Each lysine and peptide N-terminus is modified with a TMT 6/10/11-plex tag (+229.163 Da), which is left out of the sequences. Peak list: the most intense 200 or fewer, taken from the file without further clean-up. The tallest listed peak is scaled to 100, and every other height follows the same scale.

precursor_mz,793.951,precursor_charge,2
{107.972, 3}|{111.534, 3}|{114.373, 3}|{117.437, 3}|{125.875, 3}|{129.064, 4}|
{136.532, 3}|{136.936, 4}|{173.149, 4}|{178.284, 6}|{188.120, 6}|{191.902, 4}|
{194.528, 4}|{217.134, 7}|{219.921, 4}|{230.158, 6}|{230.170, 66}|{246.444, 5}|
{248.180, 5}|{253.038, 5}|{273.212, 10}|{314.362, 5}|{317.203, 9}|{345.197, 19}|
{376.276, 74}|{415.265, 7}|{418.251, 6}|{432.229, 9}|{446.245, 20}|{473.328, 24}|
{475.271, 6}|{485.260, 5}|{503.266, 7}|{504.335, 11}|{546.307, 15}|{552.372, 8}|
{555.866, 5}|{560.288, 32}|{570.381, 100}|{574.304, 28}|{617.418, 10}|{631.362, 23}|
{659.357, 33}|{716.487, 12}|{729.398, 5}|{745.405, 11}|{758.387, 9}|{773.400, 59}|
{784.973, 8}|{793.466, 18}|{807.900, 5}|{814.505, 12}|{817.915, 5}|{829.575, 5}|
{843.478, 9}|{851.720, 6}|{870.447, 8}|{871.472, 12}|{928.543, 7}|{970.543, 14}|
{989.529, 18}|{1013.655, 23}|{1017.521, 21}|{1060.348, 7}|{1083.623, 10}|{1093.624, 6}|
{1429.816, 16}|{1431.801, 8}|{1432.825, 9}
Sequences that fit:
  DSAGVNPFPPK (secure, 99%)
Monoisotopic mass: 1585.8870 Da | Matched intensity: 59% | Cleavages seen: 10 of 10 | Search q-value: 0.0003 | Source protein: Proline rich coiled-coil 2A (PRRC2A, A0A8C0MFG3) | Neutral mass: 1585.887 Da | Residues the ladder does not order: none
Annotation: tag ion at 230.170; a_1 at 317.203; b_1 at 345.197; y_1 at 376.276; b_2 at 432.229; y_2 at 473.328; a_3 at 475.271; b_3-H2O at 485.260; b_3 at 503.266; y_3-H2O at 552.372; b_4 at 560.288; y_3 at 570.381; a_5 at 631.362; b_5 at 659.357; a_6 at 745.405; b_6 at 773.400; y_5 at 814.505; b_7 at 870.447; y_6 at 928.543; a_8 at 989.529; b_8 at 1017.521

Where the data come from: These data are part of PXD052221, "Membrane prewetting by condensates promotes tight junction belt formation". The material is from Canis lupus familiaris. Sample details: strain: MDCK-II. Protease for the digest: trypsin. Data were collected on Orbitrap Fusion Lumos.